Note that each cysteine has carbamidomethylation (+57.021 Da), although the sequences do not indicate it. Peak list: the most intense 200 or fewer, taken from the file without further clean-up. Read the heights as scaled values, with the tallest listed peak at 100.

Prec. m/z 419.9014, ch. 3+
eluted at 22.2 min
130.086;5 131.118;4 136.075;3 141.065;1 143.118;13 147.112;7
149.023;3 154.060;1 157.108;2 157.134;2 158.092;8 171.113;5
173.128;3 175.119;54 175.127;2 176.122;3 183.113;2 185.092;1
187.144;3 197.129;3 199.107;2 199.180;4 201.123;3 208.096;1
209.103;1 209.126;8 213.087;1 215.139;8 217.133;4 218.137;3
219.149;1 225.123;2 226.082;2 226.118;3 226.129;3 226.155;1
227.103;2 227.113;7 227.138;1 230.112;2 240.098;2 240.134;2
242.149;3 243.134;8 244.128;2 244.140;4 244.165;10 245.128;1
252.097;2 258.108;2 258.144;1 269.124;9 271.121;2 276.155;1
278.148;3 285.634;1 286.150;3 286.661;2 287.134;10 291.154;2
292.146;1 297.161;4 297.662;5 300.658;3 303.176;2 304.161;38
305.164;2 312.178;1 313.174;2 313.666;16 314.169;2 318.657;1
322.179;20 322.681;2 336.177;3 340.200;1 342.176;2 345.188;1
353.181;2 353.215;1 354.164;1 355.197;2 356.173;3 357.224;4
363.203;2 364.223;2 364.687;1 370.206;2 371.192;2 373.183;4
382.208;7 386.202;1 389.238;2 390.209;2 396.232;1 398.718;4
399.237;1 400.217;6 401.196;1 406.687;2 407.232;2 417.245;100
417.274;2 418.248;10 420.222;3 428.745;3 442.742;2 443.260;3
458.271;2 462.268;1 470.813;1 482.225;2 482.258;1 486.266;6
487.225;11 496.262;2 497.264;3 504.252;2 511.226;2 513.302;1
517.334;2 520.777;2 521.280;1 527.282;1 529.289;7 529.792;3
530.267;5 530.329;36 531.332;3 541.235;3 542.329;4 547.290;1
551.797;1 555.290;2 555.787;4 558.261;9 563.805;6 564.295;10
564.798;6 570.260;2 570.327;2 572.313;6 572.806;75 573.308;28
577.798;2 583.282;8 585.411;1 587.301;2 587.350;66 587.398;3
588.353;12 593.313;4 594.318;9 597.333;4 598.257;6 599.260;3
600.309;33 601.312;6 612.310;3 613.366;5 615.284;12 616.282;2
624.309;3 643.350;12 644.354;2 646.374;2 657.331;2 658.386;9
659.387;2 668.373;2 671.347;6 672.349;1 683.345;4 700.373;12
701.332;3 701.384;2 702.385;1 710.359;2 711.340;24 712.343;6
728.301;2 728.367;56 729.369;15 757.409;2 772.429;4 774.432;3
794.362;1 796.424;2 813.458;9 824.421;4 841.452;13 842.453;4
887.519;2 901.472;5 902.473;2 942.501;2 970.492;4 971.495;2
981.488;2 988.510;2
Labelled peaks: 143.118 internal GL-CO, 157.108 y1-H2O, 158.092 y1-NH3, 171.113 internal GL, 173.128 a2, 175.119 y1, 176.122 y1 M+1, 183.113 b2-H2O, 201.123 b2, 209.126 y3^2, 215.139 internal LE-CO, 225.123 internal LE-H2O, 226.129 internal SR-H2O, 242.149 internal AGL, 243.134 internal LE, 244.140 internal SR, 286.150 y2-H2O, 287.134 y2-NH3, 292.146 b5-NH3^2, 300.658 b5^2, 304.161 y2, 305.164 y2 M+1, 336.177 b6^2, 340.200 b3-NH3, 356.173 b7-NH3^2, 357.224 b3, 364.687 b7^2, 373.183 internal SRE, 382.208 y10^3, 399.237 y3-H2O, 400.217 y3-NH3, 417.245 y3, 418.248 y3 M+1, 458.271 a4, 486.266 b4, 487.225 internal SREN, 513.302 y4-NH3, 520.777 y9-NH3^2, 521.280 y9-NH3^2 M+1, 529.289 y9^2, 529.792 y9^2 M+1, 530.329 y4, 531.332 y4 M+1, 563.805 y10-H2O^2, 564.295 y10-NH3^2, 564.798 y10-NH3^2 M+1, 570.327 y5-NH3, 572.313 a5, 572.806 y10^2, 573.308 y10^2 M+1, 583.282 b5-NH3, 587.350 y5, 588.353 y5 M+1, 600.309 b5, 601.312 b5 M+1, 643.350 a6, 644.354 a6 M+1, 658.386 y6, 659.387 y6 M+1, 671.347 b6, 672.349 b6 M+1, 700.373 a7, 710.359 b7-H2O, 711.340 b7-NH3, 712.343 b7-NH3 M+1, 728.367 b7, 729.369 b7 M+1, 772.429 y7, 813.458 a8, 824.421 b8-NH3, 841.452 b8, 842.453 b8 M+1, 901.472 y8, 902.473 y8 M+1
Best match: LSRENAGLLER (confidence 0.99)
Theoretical neutral mass: 1256.6837 Da; Share of listed intensity explained: 70%; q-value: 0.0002; From protein: IQ motif and Sec7 domain 1 (Iqsec1, A0A1D5RM83); Location: 46-56; Observed mass: 1256.682 Da

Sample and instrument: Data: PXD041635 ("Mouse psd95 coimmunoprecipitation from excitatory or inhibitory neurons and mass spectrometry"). Sample from Mus musculus. The protease here was trypsin. Instrument: LTQ (fragmentation by HCD).